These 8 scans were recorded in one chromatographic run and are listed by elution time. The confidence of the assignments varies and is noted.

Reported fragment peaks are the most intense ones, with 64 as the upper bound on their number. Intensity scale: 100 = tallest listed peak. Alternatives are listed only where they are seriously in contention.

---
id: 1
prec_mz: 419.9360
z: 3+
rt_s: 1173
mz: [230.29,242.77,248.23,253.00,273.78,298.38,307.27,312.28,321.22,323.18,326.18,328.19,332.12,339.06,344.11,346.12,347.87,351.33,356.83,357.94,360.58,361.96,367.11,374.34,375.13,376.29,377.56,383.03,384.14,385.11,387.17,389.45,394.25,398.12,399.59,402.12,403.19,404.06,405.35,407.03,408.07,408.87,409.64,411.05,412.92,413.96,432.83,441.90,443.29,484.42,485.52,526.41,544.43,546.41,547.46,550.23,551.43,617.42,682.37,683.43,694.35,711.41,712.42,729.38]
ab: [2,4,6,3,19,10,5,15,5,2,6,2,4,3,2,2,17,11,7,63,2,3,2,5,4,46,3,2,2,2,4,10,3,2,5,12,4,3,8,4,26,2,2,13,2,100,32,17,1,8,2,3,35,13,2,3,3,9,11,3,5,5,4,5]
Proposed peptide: [+229.1629]-AAATPAK[+42.0106]K[+229.1629] (prob. 0.95)
Peak labels: 376.29 (y_1) | 546.41 (y_2) | 273.78 (y_2 2+) | 617.42 (y_3) | 357.94 (y_4 2+) | 544.43 (b_4) | 441.90 (b_7 2+) | 312.28 (b_5-H2O 2+) | 347.87 (b_6-H2O 2+) | 432.83 (b_7-H2O 2+) | 413.96 (precursor-H2O 3+) | 547.46 (y_2 M+1)

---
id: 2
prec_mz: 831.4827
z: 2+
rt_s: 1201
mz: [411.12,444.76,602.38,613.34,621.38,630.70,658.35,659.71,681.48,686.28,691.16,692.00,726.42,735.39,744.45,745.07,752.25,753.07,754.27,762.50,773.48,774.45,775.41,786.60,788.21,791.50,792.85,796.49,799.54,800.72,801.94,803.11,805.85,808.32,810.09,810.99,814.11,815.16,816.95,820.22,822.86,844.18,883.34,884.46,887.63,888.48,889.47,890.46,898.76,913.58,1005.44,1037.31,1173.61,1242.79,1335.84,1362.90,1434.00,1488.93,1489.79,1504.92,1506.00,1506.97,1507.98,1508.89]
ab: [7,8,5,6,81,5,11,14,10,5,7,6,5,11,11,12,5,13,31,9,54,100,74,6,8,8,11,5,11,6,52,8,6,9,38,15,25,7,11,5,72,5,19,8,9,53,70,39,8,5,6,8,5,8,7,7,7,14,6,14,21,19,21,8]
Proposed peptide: [+229.1629]-AK[+229.1629]DDATLSGK[+42.0106]R (prob. 0.99)
Peak labels: 602.38 (y_5) | 774.45 (y_7) | 889.47 (y_8) | 681.48 (y_10 2+) | 658.35 (b_2) | 773.48 (b_3) | 888.48 (b_4) | 1173.61 (b_7) | 659.71 (b_9 2+) | 744.45 (b_10 2+) | 686.28 (y_6-NH3) | 1242.79 (b_8-H2O) | 822.86 (precursor-H2O 2+) | 890.46 (y_8 M+1)

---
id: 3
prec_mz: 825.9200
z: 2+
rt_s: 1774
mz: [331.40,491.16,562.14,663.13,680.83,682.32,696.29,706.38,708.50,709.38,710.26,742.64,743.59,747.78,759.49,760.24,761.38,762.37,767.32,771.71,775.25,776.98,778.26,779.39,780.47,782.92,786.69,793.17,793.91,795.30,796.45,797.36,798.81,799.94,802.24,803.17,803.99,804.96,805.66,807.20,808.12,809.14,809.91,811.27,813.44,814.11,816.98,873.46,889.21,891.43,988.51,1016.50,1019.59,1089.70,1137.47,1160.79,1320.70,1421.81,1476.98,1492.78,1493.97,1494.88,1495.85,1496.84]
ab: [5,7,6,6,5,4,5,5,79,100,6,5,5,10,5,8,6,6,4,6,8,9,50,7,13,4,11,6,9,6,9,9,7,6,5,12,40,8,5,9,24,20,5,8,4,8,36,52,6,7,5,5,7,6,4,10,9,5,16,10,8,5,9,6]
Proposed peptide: [+229.1629]-TC[+57.0215]ATDLQTK[+42.0106]ADR (prob. 0.99)
Peak labels: 873.46 (y_7) | 988.51 (y_8) | 1089.70 (y_9) | 1160.79 (y_10) | 1320.70 (y_11) | 331.40 (b_1) | 491.16 (b_2) | 778.26 (b_5) | 891.43 (b_6) | 1019.59 (b_7) | 1476.98 (b_11) | 816.98 (precursor-H2O 2+) | 779.39 (b_5 M+1)

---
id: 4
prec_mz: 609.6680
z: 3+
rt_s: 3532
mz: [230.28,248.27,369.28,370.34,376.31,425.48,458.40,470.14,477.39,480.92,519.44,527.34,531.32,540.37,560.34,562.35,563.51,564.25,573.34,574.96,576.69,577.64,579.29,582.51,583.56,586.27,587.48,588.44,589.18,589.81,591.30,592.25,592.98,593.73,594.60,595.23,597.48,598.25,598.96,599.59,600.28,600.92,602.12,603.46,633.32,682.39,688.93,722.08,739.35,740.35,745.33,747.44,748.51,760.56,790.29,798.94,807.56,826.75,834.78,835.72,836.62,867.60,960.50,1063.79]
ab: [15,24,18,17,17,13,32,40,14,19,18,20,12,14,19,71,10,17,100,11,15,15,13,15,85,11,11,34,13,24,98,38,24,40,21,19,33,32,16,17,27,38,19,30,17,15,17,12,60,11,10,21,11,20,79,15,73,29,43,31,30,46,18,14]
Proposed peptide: [+229.1629]-QGFPMK[+42.0106]QGVLTHGR (prob. 0.99)
Peak labels: 369.28 (y_3) | 470.14 (y_4) | 583.56 (y_5) | 682.39 (y_6) | 739.35 (y_7) | 867.60 (y_8) | 519.44 (y_9 2+) | 633.32 (y_11 2+) | 562.35 (b_3) | 790.29 (b_5) | 960.50 (b_6) | 480.92 (b_6 2+) | 573.34 (b_8 2+) | 563.51 (b_3 M+1) | 740.35 (y_7 M+1)

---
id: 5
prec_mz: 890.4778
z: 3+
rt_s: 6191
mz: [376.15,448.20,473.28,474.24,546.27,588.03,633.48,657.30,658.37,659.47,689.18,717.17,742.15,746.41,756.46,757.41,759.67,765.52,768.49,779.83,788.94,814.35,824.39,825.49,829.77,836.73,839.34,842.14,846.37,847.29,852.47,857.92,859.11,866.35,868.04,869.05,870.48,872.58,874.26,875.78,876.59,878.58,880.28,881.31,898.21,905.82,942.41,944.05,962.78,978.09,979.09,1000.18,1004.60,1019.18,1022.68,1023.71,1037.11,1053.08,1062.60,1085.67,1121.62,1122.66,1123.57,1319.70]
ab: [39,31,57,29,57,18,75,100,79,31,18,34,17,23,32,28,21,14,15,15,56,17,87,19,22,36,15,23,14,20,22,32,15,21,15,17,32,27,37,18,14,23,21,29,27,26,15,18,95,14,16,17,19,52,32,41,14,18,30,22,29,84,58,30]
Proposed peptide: [+229.1629]-GIVDQSQQAYQEAFEISK[+42.0106]K[+229.1629] (prob. 0.99)
Peak labels: 376.15 (y_1) | 546.27 (y_2) | 633.48 (y_3) | 746.41 (y_4) | 875.78 (y_5) | 1022.68 (y_6) | 1085.67 (b_8) | 1319.70 (b_10) | 788.94 (b_12 2+) | 824.39 (b_13 2+) | 898.21 (b_14 2+) | 962.78 (b_15 2+) | 1019.18 (b_16 2+) | 1062.60 (b_17 2+) | 1004.60 (y_6-H2O)

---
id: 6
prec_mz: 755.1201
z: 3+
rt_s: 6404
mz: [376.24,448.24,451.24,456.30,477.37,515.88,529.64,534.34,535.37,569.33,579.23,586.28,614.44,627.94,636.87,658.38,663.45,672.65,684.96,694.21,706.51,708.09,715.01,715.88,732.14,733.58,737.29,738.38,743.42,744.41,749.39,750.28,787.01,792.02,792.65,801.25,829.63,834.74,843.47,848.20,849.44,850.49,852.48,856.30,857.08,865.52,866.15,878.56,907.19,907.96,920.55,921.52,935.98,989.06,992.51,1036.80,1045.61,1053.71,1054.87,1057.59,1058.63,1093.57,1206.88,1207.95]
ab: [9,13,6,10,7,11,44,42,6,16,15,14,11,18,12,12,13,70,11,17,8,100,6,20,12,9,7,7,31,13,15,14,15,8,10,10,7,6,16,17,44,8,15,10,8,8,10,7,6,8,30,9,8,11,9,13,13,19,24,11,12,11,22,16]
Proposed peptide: [+229.1629]-LLLPGELAK[+42.0106]HAVSEGTK[+229.1629] (prob. 0.99)
Peak labels: 376.24 (y_1) | 477.37 (y_2) | 534.34 (y_3) | 663.45 (y_4) | 849.44 (y_6) | 920.55 (y_7) | 1057.59 (y_8) | 529.64 (y_8 2+) | 614.44 (y_9 2+) | 706.51 (y_11 2+) | 848.20 (y_14 2+) | 456.30 (b_2) | 569.33 (b_3) | 852.48 (b_6) | 1036.80 (b_8) | 1206.88 (b_9) | 672.65 (b_10 2+) | 708.09 (b_11 2+) | 801.25 (b_13 2+) | 865.52 (b_14 2+) | 792.02 (b_13-H2O 2+) | 749.39 (precursor-H2O 3+) | 535.37 (y_3 M+1) | 850.49 (y_6 M+1) | 921.52 (y_7 M+1) | 1207.95 (b_9 M+1)

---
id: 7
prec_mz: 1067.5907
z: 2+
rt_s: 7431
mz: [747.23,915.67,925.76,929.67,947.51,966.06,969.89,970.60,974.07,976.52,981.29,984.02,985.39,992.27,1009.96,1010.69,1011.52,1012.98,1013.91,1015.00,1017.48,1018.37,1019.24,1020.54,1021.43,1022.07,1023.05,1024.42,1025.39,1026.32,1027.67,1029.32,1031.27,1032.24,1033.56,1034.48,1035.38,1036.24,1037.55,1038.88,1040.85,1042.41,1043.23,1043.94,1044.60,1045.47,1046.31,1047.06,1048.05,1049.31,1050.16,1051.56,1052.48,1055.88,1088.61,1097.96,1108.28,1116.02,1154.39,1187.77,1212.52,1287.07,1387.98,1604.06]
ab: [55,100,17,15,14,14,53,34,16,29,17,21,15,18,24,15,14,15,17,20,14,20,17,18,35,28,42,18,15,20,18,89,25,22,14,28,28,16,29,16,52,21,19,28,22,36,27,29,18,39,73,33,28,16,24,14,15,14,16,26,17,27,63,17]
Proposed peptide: [+229.1629]-STLTDSLVC[+57.0215]K[+42.0106]AGIIASAR (prob. 0.60) or anything else (prob. 0.40)
Peak labels: 1088.61 (y_10) | 1187.77 (y_11) | 1387.98 (y_13) | 1604.06 (y_15) | 747.23 (b_5) | 947.51 (b_7) | 929.67 (b_7-H2O)

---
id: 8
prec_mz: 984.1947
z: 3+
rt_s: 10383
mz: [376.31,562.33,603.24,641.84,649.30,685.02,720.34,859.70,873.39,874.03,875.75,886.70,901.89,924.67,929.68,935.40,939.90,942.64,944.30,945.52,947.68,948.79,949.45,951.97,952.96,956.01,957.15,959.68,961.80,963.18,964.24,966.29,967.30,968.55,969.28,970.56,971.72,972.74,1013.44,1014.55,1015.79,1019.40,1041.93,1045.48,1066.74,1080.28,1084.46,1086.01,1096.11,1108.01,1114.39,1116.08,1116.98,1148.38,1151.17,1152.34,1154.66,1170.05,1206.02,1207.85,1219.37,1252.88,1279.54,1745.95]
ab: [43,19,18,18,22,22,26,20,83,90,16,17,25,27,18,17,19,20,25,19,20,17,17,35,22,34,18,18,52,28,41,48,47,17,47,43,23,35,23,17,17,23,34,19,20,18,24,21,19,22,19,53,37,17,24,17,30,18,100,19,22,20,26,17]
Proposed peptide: [+229.1629]-EPLGVC[+57.0215]VGIGAWNYPFQIASWK[+229.1629] (prob. 0.90)
Peak labels: 376.31 (y_1) | 562.33 (y_2) | 649.30 (y_3) | 720.34 (y_4) | 961.80 (y_6) | 1206.02 (y_8) | 685.02 (y_9 2+) | 956.01 (y_14 2+) | 1154.66 (b_9) | 641.84 (b_11 2+) | 1745.95 (b_14) | 873.39 (b_14 2+) | 1116.08 (b_18 2+) | 1279.54 (b_21-H2O 2+)

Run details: Taxonomy: Homo sapiens. Conditions of this sample: material: cells; health: high grade serous ovarian cancer; extract: acetyl-lysine peptide enrichment (acetylome); multiplexed conditions: cell line pairs (platinum-sensitive and resistant), carboplatin 8 h, 24 h or vehicle, plus bridge channel. Digest: trypsin. How were the spectra acquired? On Orbitrap Fusion, using CID. Low-resolution MS/MS; allow 0.5 m/z on fragment masses.